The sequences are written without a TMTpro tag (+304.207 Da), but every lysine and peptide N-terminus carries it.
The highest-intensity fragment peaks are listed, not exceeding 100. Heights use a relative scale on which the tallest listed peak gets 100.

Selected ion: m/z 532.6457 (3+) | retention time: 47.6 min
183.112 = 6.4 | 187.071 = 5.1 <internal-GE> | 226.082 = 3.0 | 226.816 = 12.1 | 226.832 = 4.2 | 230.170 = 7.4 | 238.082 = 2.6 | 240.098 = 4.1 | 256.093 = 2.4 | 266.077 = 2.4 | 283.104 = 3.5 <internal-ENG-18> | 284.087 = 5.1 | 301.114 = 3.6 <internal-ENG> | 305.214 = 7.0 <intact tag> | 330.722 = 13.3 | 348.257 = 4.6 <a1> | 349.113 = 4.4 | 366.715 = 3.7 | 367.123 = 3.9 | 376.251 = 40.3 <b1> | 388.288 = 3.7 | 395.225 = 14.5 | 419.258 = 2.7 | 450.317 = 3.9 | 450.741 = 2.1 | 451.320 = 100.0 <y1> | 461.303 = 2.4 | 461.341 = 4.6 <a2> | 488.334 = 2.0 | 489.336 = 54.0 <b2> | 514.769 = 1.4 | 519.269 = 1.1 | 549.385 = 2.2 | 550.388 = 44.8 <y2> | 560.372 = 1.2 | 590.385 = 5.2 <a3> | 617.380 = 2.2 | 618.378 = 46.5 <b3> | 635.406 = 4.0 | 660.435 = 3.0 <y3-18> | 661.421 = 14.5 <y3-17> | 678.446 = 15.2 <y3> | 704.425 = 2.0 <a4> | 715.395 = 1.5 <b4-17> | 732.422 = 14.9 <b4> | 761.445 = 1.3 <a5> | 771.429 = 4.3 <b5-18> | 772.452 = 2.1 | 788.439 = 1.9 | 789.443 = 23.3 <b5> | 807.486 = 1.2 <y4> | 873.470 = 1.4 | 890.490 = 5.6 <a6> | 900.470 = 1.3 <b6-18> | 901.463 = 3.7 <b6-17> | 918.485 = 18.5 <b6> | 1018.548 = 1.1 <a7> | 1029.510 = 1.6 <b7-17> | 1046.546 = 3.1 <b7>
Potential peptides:
1. ALENGEQVK (0.99)
PTMs: only the fixed ones
Elemental formula: C57[13C]14H120N14[15N]4O22
Calculated monoisotopic mass: 1594.9176 Da
Mass error: -1.4 ppm
Backbone bonds with an ion: 8 of 8
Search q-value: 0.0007
Measured neutral mass: 1594.915 Da

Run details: Protein digestion was performed with trypsin. Instrument for these spectra: Orbitrap Fusion Lumos.